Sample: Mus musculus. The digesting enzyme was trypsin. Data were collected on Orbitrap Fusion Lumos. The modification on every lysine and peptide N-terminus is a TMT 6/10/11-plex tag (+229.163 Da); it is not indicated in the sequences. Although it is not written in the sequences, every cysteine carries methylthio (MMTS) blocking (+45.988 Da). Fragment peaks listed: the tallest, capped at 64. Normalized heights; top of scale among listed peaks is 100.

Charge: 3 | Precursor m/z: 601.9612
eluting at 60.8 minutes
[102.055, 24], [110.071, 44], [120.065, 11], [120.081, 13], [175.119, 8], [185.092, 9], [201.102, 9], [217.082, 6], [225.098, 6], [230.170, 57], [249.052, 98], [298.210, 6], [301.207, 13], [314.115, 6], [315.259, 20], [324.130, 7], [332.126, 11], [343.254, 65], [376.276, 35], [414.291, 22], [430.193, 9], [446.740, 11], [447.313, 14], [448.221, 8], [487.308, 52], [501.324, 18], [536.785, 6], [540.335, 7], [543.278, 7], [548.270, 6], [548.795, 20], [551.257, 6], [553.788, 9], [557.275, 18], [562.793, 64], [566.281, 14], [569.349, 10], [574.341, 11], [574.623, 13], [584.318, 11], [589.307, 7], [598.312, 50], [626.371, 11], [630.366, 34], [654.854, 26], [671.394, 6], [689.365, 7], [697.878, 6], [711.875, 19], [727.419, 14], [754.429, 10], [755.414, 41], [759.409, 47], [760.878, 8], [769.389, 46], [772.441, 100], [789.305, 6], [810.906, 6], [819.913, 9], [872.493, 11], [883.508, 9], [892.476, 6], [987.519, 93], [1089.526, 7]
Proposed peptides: {"AISEELDHALNDM[Oxidation]T": "very strong, 99%"}
Elemental formula: C72[13C]4H123N18[15N]O29S
Monoisotopic mass: 1802.8559 Da
Precursor error: +3.2 ppm
Intensity explained: 45%
Protein: Tropomyosin alpha-1 chain (Tpm1, P58771)
Species: Mus musculus
Observed mass: 1802.862 Da
Residues the ladder does not order: none
Interpreted peaks:
102.055	y1-H2O
110.071	imm H
120.065	y1
217.082	int(SE)
230.170	intact tag
301.207	b1
324.130	int(DHA)
414.291	b2
501.324	b3
553.788	b8-H2O++
562.793	b8++
589.307	b9-H2O++
598.312	b9++
630.366	b4
654.854	b10++
711.875	b11++
759.409	b5
760.878	b12-NH3++
769.389	b12++
872.493	b6
987.519	b7